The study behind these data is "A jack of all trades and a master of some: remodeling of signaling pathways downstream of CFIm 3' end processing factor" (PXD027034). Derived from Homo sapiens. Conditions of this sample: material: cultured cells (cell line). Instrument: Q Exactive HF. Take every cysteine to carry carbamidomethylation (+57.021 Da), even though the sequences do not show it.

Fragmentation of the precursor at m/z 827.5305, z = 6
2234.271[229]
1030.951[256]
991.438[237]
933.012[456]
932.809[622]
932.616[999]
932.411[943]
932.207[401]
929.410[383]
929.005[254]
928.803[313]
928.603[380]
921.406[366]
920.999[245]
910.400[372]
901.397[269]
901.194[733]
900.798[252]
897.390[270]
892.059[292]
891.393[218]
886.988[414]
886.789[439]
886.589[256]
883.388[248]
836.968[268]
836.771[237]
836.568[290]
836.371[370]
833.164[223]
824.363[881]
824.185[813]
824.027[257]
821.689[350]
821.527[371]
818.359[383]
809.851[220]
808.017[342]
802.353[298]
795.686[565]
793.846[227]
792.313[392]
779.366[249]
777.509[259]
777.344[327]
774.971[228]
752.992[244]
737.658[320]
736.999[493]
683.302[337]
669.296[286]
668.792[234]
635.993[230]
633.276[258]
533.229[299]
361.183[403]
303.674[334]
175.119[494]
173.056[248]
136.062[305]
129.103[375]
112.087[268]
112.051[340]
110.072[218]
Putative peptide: none found
Observed mass: 4959.139 Da